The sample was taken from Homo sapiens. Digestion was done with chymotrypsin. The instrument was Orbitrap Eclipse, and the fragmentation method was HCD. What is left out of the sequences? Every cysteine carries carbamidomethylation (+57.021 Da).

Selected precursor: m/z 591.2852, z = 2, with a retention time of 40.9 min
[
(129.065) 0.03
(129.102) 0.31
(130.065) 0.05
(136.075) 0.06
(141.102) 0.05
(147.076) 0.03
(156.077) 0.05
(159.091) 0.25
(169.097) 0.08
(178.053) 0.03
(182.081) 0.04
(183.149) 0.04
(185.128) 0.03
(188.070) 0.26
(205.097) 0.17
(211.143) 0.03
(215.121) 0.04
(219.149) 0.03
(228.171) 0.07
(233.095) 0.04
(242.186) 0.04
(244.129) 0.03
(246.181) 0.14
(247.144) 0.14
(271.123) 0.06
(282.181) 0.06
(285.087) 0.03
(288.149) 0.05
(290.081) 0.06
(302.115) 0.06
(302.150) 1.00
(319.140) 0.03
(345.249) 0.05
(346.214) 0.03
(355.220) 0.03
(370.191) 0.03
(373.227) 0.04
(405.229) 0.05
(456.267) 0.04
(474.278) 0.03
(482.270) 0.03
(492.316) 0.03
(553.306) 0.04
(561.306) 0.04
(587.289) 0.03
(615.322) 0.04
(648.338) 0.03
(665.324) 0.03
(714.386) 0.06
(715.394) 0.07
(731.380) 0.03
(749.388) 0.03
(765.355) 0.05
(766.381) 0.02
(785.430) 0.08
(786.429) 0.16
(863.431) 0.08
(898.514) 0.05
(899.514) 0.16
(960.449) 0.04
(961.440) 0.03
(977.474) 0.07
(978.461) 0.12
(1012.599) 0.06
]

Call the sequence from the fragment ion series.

Since the precursor at m/z 591.2852 has charge 2+, its neutral mass is 1180.556 Da.

b ions: N-terminus first, starting mass one proton (1.007):
b2 242.186: +241.179 = possibly K + L/I
b3 373.227: +131.041 = M
b4 474.278: +101.051 = T
b5 561.306: +87.028 = S
b6 648.338: +87.032 = S
b7 749.388: +101.050 = T
b8 863.431: +114.043 = N
b9 977.474: +114.043 = N
Delta mass, final b ion to full peptide (MH+ minus water): 186.08 = W

Result: [241.179]MTSSTNNW, incomplete where a mass is shown.

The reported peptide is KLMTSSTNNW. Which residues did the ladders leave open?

241.179 Da is KL, whose residues add up to 241.179.
Its calculated mass is 1180.555 Da, and the precursor gives 1180.556.

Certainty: 99%
Assigned peaks:
  159.09 imm W
  205.10 y1
  242.19 b2
  302.12 y2-17
  319.14 y2
  355.22 b3-18
  373.23 b3
  456.27 b4-18
  474.28 b4
  561.31 b5
  648.34 b6
  731.38 b7-18
  749.39 b7
  863.43 b8
  960.45 b9-17
  977.47 b9